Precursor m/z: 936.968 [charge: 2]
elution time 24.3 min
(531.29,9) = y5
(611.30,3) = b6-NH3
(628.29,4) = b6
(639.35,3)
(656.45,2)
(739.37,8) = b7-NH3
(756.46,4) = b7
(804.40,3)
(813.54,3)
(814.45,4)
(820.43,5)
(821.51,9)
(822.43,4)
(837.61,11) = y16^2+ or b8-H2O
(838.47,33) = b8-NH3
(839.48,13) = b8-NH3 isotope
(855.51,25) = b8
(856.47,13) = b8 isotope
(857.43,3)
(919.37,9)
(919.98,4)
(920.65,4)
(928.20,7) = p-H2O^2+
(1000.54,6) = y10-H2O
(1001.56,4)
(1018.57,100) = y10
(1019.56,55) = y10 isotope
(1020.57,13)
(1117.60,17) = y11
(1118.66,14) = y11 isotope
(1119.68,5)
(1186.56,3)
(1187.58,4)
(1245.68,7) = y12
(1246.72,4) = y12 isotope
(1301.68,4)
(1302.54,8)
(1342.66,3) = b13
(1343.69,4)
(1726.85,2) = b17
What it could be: {"AQSNNLQVPSSSEPSSLK": "fairly confident"}
Calculated mass: 1871.9225 Da
Bond coverage: 5 of 17
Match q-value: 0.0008
From protein: Frizzled-6 (FZD6, O60353)
Protein positions: 664-681
Organism: Homo sapiens
Order not fixed by the main ion series: A1-L6, P9-E13, P14-L17

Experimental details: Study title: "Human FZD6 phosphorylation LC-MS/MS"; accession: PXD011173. Sample source (organism): Homo sapiens. Conditions of this sample: strain: HEK293; material: cells; genotype: overexpression of FZD6-GFP; treatment: WNT-3A conditioned medium; time: 30 min; medium: DMEM with L cell conditioned medium 1:4; extract: anti-GFP pull-down, TiO2 phosphopeptide enrichment. Peptides were generated by digestion with trypsin. Data were collected with CID fragmentation on LTQ Orbitrap Velos. Fragment m/z values are accurate only to about 0.5.